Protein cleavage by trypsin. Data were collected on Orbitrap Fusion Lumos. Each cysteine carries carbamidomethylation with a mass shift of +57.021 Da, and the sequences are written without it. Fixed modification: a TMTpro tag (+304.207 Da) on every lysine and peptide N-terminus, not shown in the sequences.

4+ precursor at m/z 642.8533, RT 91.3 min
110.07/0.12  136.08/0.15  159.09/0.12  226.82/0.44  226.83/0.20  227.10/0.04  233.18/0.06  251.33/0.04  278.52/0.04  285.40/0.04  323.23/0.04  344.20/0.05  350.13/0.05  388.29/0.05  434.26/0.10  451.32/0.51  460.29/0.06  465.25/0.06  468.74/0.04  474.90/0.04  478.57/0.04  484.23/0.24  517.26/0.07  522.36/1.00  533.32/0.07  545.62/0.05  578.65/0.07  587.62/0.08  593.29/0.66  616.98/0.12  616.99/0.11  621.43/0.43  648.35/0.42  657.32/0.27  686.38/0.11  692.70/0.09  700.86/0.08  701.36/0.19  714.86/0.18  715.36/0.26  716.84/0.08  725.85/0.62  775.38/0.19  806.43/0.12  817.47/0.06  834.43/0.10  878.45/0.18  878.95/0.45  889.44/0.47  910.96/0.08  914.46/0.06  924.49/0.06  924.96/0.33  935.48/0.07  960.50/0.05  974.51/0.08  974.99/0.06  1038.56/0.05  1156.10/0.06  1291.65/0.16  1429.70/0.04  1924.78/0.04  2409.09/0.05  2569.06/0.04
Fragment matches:
- y1, 451.32
- y2, 522.36
- y3, 621.43
- y12^2, 817.47
- b1, 434.26
- b2, 533.32
- b3, 648.35
- b4, 834.43
- b5, 935.48
- b9^2, 725.85
- b10^2, 775.38
- b12^2, 889.44
- b13^2, 924.96
- b9-H2O^2, 716.84
- a4, 806.43
- int(HVID), 465.25
- imm H, 110.07
- imm W, 159.09
Ranked matches: {"EVDWTQLDHVIDAVVAK plus a sodium ion in place of a proton (+21.982 Da), site not determined": "very likely, 90%"}
Neutral mass: 2567.384 Da